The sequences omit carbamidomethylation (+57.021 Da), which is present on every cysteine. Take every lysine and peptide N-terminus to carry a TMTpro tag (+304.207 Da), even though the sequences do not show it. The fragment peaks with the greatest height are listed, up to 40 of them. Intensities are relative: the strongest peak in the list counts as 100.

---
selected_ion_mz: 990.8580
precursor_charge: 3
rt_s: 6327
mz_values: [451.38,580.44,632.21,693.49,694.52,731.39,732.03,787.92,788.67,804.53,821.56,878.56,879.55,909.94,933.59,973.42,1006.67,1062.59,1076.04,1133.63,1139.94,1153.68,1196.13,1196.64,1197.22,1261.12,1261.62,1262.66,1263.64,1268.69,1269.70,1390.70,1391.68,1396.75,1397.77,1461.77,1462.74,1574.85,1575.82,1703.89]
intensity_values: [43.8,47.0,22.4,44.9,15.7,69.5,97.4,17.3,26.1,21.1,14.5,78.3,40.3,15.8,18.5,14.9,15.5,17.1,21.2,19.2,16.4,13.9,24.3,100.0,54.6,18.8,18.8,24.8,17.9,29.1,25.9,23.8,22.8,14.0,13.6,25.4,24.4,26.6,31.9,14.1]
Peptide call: GDITLEEAEQALQDFQGQLEK
Posterior probability: 99%
Other candidates: none
Chemical formula: C117[13C]14H210N28[15N]4O45
Calculated mass: 2969.5479 Da
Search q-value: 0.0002
Neutral mass: 2969.552 Da
Fragment assignments: 451.38 y1, 580.44 y2, 693.49 y3, 821.56 y4, 878.56 y5, 1006.67 y6, 1153.68 y7, 1268.69 y8, 1396.75 y9, 804.53 b5, 933.59 b6, 1062.59 b7, 1133.63 b8, 1262.66 b9, 1390.70 b10, 1461.77 b11, 731.39 b11^2+, 1574.85 b12, 787.92 b12^2+, 909.94 b14^2+, 1196.13 b19^2+, 1261.12 b20^2+, 694.52 y3 13C, 879.55 y5 13C, 1263.64 b9 13C, 1269.70 y8 13C, 1391.68 b10 13C, 1397.77 y9 13C, 1462.74 b11 13C, 1575.82 b12 13C

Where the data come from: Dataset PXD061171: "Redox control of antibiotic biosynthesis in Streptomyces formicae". Origin (species): Streptomyces formicae. Enzyme used for proteolysis: trypsin. Data were collected with CID fragmentation on Orbitrap Eclipse. Fragment masses are of low resolution, good to about 0.5 m/z.